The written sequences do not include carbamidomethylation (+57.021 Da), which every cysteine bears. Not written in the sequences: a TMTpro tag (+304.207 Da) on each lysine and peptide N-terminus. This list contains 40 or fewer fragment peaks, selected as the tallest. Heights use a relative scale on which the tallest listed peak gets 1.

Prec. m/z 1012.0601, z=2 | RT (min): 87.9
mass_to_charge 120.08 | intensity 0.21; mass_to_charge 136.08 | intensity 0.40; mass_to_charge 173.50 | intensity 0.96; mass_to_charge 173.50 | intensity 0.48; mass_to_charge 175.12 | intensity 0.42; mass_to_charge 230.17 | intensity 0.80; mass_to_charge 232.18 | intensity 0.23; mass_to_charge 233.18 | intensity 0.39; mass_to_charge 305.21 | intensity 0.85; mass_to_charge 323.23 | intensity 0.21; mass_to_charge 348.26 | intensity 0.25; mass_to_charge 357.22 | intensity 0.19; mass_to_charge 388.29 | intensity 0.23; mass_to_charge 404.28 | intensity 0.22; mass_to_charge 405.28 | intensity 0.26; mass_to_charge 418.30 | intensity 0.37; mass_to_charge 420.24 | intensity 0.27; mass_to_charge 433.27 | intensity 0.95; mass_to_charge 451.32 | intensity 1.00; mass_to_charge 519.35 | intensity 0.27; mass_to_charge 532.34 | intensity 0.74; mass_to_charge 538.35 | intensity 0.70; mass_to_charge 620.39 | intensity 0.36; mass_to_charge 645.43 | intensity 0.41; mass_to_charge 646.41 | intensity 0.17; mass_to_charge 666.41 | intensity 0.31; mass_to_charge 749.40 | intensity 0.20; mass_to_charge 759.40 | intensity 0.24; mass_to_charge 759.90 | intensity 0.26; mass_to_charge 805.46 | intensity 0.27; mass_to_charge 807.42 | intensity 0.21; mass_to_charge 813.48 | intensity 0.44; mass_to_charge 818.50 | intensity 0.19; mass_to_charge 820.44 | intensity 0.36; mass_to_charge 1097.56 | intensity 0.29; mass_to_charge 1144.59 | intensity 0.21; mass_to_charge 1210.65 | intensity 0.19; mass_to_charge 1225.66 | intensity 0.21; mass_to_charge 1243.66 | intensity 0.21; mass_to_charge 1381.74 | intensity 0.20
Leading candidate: QVLCYELFQSK
Chance of being right: 99%
Other contenders: none found
Formula: C80[13C]14H149N17[15N]4O25S | Monoisotopic mass: 2022.1105 Da | Precursor mass error: -2.4 ppm | Share of listed intensity explained: 46% | Bond coverage: 9 of 10 | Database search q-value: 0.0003 | Protein's organism: Rattus norvegicus | Precursor neutral mass: 2022.106 Da | Order taken from the database: Y5-E6
Fragment assignments: 120.08 (immonium F); 136.08 (immonium Y); 305.21 (intact tag); 405.28 (a1); 433.27 (b1); 451.32 (y1); 532.34 (b2); 538.35 (y2); 645.43 (b3); 666.41 (y3); 805.46 (b4); 813.48 (y4); 1097.56 (b6); 1210.65 (b7)

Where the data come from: The material is from Rattus norvegicus. Experimental condition: material: whole brain. Protein cleavage by trypsin. Mass spectrometer Orbitrap Fusion, fragmentation HCD.